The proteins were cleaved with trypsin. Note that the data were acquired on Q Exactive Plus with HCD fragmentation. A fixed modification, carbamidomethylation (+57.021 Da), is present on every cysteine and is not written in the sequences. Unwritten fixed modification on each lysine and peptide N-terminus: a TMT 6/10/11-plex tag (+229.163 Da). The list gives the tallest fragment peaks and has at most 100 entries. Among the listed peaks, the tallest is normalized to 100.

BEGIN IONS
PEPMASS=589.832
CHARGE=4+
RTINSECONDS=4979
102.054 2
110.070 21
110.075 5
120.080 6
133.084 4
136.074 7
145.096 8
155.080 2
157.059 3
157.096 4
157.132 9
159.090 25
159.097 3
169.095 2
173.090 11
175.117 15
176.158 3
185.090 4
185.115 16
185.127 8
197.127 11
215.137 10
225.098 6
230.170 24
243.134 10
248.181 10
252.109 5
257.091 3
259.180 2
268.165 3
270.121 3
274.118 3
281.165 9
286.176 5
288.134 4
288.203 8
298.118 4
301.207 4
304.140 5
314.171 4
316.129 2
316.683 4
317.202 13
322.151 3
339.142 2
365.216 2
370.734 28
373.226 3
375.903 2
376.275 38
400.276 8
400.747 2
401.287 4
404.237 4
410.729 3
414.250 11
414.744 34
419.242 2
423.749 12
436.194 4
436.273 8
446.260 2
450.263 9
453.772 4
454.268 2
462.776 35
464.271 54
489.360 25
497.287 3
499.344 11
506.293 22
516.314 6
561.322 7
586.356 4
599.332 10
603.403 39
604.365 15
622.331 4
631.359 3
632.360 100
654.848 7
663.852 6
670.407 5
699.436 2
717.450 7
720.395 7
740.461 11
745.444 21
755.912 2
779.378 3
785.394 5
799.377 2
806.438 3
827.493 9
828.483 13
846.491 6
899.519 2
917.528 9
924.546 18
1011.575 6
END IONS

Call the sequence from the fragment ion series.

For precursor m/z 589.832 and charge 4+: neutral mass 2355.299 Da.

y-ion series, C-terminus onward, starting at 19.018 (water plus a proton):
y1 376.275: +357.257 = K(+229.16)
y2 489.360: +113.085 = L/I
y3 603.403: +114.043 = N
y4 740.461: +137.058 = H
y5 827.493: +87.032 = S
y6 924.546: +97.053 = P
y7 1011.575: +87.029 = S
Subtract the last y ion from the whole peptide (MH+): 1344.73 = a gap that this step does not resolve

b ions, from the N-terminus, starting at a proton (1.007):
b1 317.202: +316.195 = S with the terminal +229.16
b2 464.271: +147.069 = F
b3 561.322: +97.051 = P
b4 632.360: +71.038 = A
b5 745.444: +113.084 = L/I
b6 846.491: +101.047 = T
b7 917.528: +71.037 = A

Given the precursor mass, the b ion at 917.528 and the y ion at 1011.575 break bonds that are 428.21 apart: a gap that this step does not resolve

These singly charged ions give only part of the sequence: SFPALTA[428.21]SPSHNLK. I and L are not distinguished.

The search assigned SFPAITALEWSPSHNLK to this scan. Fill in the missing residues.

The gap of 428.21 is LEW, calculated 428.206.
The peptide's calculated mass is 2355.299 Da.

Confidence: 0.99
Identified fragments: y1 +K = 376.28, y2 +L = 489.36, y3 +N = 603.40, y4 +H = 740.46, y4++ = 370.73, y5 +S = 827.49, y5++ = 414.25, y6 +P = 924.55, y6++ = 462.78, y7 +S = 1011.58, y7++ = 506.29, y8++ +W = 599.33, y9++ +E = 663.85, y10++ +L = 720.40, y11++ +A = 755.91, y12++ +T = 806.44, b1 +S = 317.20, b2 +F = 464.27, b3 +P = 561.32, b4 +A = 632.36, b5 +I = 745.44, b6 +T = 846.49, b7 +A = 917.53, y6-H2O++ = 453.77, y6-NH3++ = 454.27, y7-H2O++ = 497.29, y9-H2O++ = 654.85, b2-H2O = 446.26, b6-H2O = 828.48, b7-H2O = 899.52, a2 = 436.27, a4 = 604.37, a5 = 717.45, internal-TA-CO = 145.10, internal-TA-H2O = 155.08, internal-SP-CO = 157.10, internal-AI-CO = 157.13, internal-PA = 169.10, internal-TA = 173.09, internal-SP = 185.09, internal-AI = 185.13, internal-IT-H2O = 197.13, internal-IT = 215.14, internal-SH = 225.10, internal-LE = 243.13, internal-HN = 252.11, internal-AIT-H2O = 268.17, internal-WS = 274.12, internal-AIT = 286.18, internal-EW-CO = 288.13, internal-EW-H2O = 298.12, internal-PSH-H2O = 304.14, internal-ALE = 314.17, internal-EW = 316.13, internal-PSH = 322.15, internal-SHN = 339.14, internal-PSHN = 436.19, imm(E) = 102.05, imm(H) = 110.07, imm(F) = 120.08, imm(W) = 159.09, whole tag = 230.17